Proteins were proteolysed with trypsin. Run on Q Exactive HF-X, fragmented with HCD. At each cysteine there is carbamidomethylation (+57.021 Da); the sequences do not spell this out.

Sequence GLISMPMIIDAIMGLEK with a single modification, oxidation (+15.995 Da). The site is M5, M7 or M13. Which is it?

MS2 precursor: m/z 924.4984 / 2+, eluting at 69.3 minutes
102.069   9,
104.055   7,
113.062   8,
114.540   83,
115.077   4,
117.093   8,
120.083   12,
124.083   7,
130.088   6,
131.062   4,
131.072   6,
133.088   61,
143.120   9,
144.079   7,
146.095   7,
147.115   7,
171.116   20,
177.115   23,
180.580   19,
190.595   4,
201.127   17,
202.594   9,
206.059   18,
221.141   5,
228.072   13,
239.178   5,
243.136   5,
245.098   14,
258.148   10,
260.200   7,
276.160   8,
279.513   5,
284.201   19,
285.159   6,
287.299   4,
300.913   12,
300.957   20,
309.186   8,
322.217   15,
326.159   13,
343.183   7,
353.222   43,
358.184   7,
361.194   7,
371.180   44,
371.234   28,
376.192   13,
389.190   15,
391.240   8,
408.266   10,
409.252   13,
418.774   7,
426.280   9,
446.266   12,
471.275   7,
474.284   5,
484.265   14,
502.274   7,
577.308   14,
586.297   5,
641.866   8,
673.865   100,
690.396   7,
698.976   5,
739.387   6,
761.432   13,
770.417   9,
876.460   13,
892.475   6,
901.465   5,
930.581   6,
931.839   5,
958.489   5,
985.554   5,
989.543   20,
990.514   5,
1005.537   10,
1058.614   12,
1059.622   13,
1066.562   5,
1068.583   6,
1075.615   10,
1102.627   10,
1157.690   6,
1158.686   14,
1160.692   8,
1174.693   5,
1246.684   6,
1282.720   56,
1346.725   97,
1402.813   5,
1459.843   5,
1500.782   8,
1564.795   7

Modified at M7: GLISMPM(ox)IIDAIMGLEK. What is seen for b5 at 502.274, y12++ at 673.865 and y12 at 1346.725 fits M7 and does not fit M5. The ions y5 at 577.308, y7 at 761.432 and y9 at 989.543 fit M7 and not M13.

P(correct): 0.99
Ions assigned:
M immonium 104.055
y1-NH3 130.088
a2 143.120
y1 147.115
b2 171.116
y2-H2O 258.148
y2 276.160
b3 284.201
b4-H2O 353.222
internal PM(ox)I 358.184
b4 371.234
y4 446.266
a5 474.284
b5-H2O 484.265
b5 502.274
y5 577.308
internal PM(ox)IID 586.297
y12-CH4SO++ 641.866
y12++ 673.865
y6 690.396
y13++ 739.387
y7 761.432
y8 876.460
y9 989.543
y10 1102.627
y12-CH4SO 1282.720
y12 1346.725
y14 1564.795